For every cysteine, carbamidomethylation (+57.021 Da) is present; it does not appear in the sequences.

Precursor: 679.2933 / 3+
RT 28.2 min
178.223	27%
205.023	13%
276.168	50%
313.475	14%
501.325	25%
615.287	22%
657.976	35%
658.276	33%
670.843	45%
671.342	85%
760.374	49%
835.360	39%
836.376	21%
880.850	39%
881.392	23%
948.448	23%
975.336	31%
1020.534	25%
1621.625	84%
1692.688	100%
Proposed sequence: HM[Oxidation]EEDTESLLGYHSDTR (90%)
Share of listed intensity explained: 26% | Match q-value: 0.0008 | Protein match: Palmitoyltransferase (Dmel\CG1407, A0A0B4KF56) | Position in protein: 304-320 | Order not fixed by the main ion series: H1-S8, G11-Y12, H13-D15, T16-R17
Annotation: 276.17 y2, 880.85 b15^2+, 835.36 y7, 975.34 b8, 948.45 y8, 615.29 y5

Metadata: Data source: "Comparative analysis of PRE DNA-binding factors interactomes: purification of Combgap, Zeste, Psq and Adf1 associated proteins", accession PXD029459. This one is from Drosophila melanogaster. Recorded for this sample: strain: S2 cells; material: nuclear extract; extract: immunoprecipitation eluate. The proteins underwent trypsin digestion. The measurements were made on Orbitrap Fusion Lumos.